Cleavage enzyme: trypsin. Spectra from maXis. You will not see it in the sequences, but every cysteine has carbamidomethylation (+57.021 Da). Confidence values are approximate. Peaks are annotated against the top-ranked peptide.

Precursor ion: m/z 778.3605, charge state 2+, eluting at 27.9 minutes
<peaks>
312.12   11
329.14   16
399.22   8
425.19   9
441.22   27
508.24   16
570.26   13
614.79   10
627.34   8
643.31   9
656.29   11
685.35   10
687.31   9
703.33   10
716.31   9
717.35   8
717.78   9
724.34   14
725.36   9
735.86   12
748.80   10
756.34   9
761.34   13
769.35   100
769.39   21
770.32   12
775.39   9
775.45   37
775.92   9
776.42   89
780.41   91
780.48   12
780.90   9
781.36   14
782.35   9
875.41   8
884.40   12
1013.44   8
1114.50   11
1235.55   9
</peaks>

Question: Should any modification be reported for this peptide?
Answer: The answer is no.

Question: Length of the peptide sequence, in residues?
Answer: A total of 12 residues.

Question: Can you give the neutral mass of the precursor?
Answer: Using (m/z − 1.00728) × 2, the mass is 1554.706 Da.

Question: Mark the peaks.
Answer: 441.22 [y3 +HER], 570.26 [y4 +E], 756.34 [y5 +W], 884.40 [y6 +Q], 1013.44 [y7 +E], 1114.50 [y8 +T], 329.14 [b3 +QAE], 312.12 [b3-NH3], 1235.55 [b10-NH3], 769.35 [prec-H2O^2+]

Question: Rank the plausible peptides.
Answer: QAELTEQWEHER
How sure: very strong

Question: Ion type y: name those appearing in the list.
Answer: y3, y4, y5, y6, y7 and y8.

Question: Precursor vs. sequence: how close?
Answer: The expected m/z is 778.3604, making the error +0.1 ppm.

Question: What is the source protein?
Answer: Chaperone protein ClpB3, chloroplastic (CLPB3, Q9LF37), residues 531 to 542 (shared; other genes: 1).